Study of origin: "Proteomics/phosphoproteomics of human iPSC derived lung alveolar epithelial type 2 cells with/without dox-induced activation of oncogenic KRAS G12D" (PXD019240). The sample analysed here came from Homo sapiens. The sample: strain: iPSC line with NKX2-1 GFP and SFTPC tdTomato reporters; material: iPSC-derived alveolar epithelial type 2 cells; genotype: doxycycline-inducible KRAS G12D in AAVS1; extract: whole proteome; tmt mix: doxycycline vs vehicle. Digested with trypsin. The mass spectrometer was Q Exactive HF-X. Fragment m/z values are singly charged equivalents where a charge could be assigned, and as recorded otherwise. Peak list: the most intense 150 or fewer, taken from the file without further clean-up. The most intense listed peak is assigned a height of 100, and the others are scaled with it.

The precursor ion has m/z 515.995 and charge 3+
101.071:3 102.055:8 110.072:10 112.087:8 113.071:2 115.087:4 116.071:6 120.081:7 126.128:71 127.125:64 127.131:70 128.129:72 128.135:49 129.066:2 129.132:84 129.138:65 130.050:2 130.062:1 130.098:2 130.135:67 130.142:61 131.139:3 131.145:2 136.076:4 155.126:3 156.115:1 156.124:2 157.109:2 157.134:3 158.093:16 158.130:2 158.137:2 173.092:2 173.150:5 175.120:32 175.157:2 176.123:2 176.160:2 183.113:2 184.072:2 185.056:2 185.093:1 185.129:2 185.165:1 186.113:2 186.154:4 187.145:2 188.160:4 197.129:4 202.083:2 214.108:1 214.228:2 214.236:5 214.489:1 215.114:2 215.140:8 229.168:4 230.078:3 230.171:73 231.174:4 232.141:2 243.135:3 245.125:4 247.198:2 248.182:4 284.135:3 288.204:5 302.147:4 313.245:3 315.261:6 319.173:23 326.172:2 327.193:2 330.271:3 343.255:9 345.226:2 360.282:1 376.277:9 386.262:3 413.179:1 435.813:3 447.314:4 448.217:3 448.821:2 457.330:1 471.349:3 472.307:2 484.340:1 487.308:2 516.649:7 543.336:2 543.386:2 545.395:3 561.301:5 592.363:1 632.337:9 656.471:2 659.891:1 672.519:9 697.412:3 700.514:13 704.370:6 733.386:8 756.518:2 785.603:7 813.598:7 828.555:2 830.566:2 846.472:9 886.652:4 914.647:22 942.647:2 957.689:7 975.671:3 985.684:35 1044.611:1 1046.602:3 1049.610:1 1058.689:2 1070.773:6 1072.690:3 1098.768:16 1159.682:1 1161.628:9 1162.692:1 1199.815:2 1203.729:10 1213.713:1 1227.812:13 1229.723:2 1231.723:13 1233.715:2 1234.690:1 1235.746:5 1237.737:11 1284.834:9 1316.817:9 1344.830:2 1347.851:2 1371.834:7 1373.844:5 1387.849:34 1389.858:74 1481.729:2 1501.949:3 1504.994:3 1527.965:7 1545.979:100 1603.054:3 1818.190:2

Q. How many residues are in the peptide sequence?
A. 10 residues in total.

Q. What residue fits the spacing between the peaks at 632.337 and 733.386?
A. Gap 101.049: threonine (T), residue mass 101.048.

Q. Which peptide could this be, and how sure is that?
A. (+229.16)-LK(+229.16)LTALEGSR, high

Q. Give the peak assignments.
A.
- parent, 1545.979
- reporter ion, 129.132
- whole tag, 230.171
- reporter ion, 128.129
- reporter ion, 126.128
- reporter ion, 127.131
- reporter ion, 130.135
- reporter ion, 129.138
- reporter ion, 127.125
- reporter ion, 130.142
- reporter ion, 128.135
- b5, 985.684
- y1, 175.120
- y3, 319.173
- b4, 914.647
- y1-NH3, 158.093
- b6, 1098.768
- b7, 1227.812
- b2, 700.514
- y9, 1203.729
- y6, 632.337
- a2, 672.519
- b8, 1284.834
- b1, 343.255
- y8, 846.472
- y7, 733.386
- imm E, 102.055
- imm R-NH3, 112.087
- b3, 813.598
- a5, 957.689
- a3, 785.603
- a6, 1070.773
- a1, 315.261
- y5, 561.301
- a4, 886.652
- whole tag isotope, 231.174
- y3-NH3, 302.147
- y2-NH3, 245.125
- y4, 448.217
- reporter ion, 131.139
- y1-H2O, 157.109
- y1 isotope, 176.123
- b4-H2O++, 448.821
- reporter ion, 131.145
- a7, 1199.815
- b5-H2O++, 484.340

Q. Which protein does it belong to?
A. LLGL scribble cell polarity complex component 2 (LLGL2, Q6P1M3), residues 833 to 842.

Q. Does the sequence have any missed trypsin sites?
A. Yes: after K2 (1 in all).

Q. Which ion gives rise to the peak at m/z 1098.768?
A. At m/z 1098.768: b6, corresponding to the first 6 residues (LKLTAL), charge 1+.

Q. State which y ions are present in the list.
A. y1, y3, y4, y5, y6, y7, y8 and y9.